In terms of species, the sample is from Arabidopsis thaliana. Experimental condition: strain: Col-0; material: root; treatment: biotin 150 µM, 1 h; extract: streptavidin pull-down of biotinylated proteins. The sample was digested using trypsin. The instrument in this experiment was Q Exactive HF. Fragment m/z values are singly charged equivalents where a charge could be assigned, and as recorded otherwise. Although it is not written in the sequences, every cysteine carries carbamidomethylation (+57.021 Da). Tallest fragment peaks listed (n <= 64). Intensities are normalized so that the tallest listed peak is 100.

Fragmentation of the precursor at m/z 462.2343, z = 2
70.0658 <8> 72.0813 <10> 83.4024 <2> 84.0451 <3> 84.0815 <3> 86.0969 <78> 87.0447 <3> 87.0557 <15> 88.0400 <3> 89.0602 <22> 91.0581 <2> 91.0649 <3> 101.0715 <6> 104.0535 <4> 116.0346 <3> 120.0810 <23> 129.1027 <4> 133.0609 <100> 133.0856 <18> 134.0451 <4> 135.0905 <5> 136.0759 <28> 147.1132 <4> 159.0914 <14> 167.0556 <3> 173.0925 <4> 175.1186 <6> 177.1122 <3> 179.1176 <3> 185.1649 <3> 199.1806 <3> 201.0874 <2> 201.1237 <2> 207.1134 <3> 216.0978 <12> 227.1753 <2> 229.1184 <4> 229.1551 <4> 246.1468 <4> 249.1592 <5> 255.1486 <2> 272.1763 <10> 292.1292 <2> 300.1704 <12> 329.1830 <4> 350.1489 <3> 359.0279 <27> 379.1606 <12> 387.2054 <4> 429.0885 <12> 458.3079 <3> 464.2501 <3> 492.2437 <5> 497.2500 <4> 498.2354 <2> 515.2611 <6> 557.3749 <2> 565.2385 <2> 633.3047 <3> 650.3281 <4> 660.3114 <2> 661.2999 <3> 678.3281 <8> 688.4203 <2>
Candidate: WLSQYIN (confidence 98%)
PTMs: none
Calculated monoisotopic mass: 922.4549 Da
Explained intensity: 62%
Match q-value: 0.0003
Taxon: Arabidopsis thaliana
Precursor neutral mass: 922.454 Da
Identified fragments:
* 133.0609 = y1
* 86.0969 = L/I immonium
* 136.0759 = Y immonium
* 87.0557 = N immonium
* 159.0914 = W immonium
* 300.1704 = b2
* 216.0978 = internal-SQ
* 379.1606 = internal-SQY
* 272.1763 = a2
* 678.3281 = b5
* 515.2611 = b4
* 101.0715 = Q immonium
* 492.2437 = internal-LSQY
* 387.2054 = b3
* 650.3281 = a5
* 229.1184 = y2-NH3
* 246.1468 = y2
* 497.2500 = b4-H2O
* 329.1830 = internal-LSQ
* 116.0346 = y1-NH3
* 84.0451 = Q-NH3 immonium
* 661.2999 = b5-NH3
* 292.1292 = internal-QY
* 498.2354 = b4-NH3
* 201.1237 = internal-LS
* 660.3114 = b5-H2O